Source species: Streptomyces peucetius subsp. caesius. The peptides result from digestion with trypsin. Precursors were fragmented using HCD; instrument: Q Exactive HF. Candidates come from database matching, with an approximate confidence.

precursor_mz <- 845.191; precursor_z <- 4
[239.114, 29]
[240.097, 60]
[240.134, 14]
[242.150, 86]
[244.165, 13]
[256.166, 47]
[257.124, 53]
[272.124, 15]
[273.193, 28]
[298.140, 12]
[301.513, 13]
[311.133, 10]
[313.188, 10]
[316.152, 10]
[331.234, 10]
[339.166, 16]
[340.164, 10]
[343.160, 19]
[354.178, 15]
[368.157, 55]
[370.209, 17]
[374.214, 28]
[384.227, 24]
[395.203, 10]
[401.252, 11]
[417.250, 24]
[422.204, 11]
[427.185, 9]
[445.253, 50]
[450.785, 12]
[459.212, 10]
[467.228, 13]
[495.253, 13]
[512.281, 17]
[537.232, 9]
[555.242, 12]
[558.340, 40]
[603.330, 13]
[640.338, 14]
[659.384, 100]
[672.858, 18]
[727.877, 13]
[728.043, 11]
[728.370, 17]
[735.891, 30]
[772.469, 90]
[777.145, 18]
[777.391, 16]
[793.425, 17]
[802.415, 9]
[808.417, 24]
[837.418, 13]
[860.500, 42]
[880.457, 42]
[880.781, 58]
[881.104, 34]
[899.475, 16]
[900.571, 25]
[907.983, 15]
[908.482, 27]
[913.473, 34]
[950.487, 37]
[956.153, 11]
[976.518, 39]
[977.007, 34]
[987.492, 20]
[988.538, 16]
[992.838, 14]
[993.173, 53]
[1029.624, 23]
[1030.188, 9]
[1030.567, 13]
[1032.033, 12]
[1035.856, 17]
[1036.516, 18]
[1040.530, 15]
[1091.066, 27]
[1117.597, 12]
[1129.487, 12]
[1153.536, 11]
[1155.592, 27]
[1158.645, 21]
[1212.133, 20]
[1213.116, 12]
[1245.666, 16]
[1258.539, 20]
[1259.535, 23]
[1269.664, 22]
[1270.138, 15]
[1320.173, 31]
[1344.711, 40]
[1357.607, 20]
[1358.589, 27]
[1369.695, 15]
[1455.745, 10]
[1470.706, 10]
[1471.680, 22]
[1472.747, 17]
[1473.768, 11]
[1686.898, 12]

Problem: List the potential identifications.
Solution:
* AALQQQVTDLETQHQTLQGEEEKLTLAAQR - confident

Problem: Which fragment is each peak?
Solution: 374.214 [y3] | 445.253 [y4] | 558.340 [y5] | 659.384 [y6] | 772.469 [y7] | 900.571 [y8] | 450.785 [y8^2+] | 1029.624 [y9] | 1158.645 [y10] | 1344.711 [y12] | 672.858 [y12^2+] | 1472.747 [y13] | 793.425 [y14^2+] | 1686.898 [y15] | 907.983 [y16^2+] | 976.518 [y17^2+] | 1040.530 [y18^2+] | 1091.066 [y19^2+] | 1155.592 [y20^2+] | 1212.133 [y21^2+] | 808.417 [y21^3+] | 1269.664 [y22^2+] | 1320.173 [y23^2+] | 880.457 [y23^3+] | 1369.695 [y24^2+] | 913.473 [y24^3+] | 956.153 [y25^3+] | 256.166 [b3] | 384.227 [b4] | 512.281 [b5] | 640.338 [b6] | 1455.745 [y13-NH3] | 727.877 [y13-H2O^2+] | 728.370 [y13-NH3^2+] | 899.475 [y16-NH3^2+] | 1032.033 [y18-NH3^2+] | 495.253 [b5-NH3] | 837.418 [b15-H2O^2+] | 242.150 [int. LQ] | 257.124 [int. QQ] | 298.140 [int. VTD-H2O] | 313.188 [int. ALQ] | 316.152 [int. VTD] | 370.209 [int. LQQ] | 459.212 [int. TDLE] | 908.482 [y16^2+ isotope]

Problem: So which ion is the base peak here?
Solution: m/z 659.384 is y6: the last 6 residues (TLAAQR), charge 1+.

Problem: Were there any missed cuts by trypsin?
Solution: The chain stayed uncut after K23, which makes 1.